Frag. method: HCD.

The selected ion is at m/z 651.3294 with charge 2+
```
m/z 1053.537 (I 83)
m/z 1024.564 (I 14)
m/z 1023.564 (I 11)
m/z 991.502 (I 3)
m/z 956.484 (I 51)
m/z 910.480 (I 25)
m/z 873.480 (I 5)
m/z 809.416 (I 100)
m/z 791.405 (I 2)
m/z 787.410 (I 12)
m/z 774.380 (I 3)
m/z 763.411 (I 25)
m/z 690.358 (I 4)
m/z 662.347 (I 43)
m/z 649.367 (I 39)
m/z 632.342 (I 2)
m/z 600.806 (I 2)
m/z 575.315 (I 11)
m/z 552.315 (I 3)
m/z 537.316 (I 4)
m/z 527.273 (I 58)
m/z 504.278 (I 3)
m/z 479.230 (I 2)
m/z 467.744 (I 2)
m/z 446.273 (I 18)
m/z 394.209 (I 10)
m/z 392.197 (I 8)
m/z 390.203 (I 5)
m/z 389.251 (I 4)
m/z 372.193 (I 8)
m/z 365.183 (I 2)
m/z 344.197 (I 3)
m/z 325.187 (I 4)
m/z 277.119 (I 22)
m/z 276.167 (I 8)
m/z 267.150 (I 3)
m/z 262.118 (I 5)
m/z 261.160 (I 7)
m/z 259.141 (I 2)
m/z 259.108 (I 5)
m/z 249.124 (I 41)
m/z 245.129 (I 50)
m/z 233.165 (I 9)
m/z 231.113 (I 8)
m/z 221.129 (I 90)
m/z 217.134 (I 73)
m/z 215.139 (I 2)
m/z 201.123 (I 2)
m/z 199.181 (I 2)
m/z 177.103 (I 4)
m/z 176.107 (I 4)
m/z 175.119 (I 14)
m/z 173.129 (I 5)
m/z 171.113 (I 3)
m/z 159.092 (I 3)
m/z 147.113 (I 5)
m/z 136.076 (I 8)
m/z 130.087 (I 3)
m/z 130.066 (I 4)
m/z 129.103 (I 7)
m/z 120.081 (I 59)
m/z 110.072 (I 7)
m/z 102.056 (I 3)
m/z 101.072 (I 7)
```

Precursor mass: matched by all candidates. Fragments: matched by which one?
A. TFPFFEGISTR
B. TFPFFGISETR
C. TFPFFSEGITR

Pick C, TFPFFSEGITR.

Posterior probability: 99%
Fragment ions: y7 at 809.416, a2 at 221.129, y9 at 1053.537, internal FP-CO at 217.134, immonium F at 120.081, y9 2+ at 527.273, y8 at 956.484, internal FP at 245.129, y6 at 662.347, b2 at 249.124, y4 at 446.273, y1 at 175.119, y5 at 575.315, internal FPF at 392.197, b2-H2O at 231.113, y2 at 276.167, y3 at 389.251, immonium E at 102.056, internal GI at 171.113, y10 2+ at 600.806, y7-H2O at 791.405, y2-NH3 at 259.141, internal PFFS at 479.230, internal IT at 215.139